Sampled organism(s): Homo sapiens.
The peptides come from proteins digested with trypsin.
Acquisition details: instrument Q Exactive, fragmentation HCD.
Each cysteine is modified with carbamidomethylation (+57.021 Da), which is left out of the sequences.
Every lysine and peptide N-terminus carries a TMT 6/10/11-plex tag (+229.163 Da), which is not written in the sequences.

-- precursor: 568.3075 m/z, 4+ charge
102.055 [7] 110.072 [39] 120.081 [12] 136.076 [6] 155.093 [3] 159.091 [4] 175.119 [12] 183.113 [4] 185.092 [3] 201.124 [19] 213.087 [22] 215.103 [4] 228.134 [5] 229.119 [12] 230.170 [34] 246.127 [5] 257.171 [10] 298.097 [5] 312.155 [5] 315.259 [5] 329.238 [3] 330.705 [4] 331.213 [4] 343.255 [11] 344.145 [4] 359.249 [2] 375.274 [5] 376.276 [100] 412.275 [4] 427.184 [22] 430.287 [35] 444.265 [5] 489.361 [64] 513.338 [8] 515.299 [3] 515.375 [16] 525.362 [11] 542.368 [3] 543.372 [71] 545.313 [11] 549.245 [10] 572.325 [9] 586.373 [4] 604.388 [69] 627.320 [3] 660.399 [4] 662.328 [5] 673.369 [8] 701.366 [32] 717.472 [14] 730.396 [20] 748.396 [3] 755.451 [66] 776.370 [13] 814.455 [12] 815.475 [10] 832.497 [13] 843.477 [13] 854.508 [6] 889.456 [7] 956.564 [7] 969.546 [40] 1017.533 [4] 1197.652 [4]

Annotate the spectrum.
| m/z | ion |
|---|---|
| 376.276 | y1 +K |
| 513.338 | y2 +H |
| 257.171 | y2^2 |
| 660.399 | y3 +F |
| 330.705 | y3^2 |
| 331.213 | b1 +T |
| 430.287 | b2 +V |
| 545.313 | b3 +D |
| 673.369 | b5 +AG |
| 730.396 | b6 +G |
| 843.477 | b7 +L |
| 956.564 | b8 +I |
| 627.320 | b10^2 +HC |
| 748.396 | b12^2 +IE |
| 359.249 | y1-NH3 |
| 412.275 | b2-H2O |
| 228.134 | internal GGL |
| 102.055 | E immonium |
| 110.072 | H immonium |
| 120.081 | F immonium |
| 230.170 | whole tag |

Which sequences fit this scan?
TVDAGGLIHCIEDFHK [99%]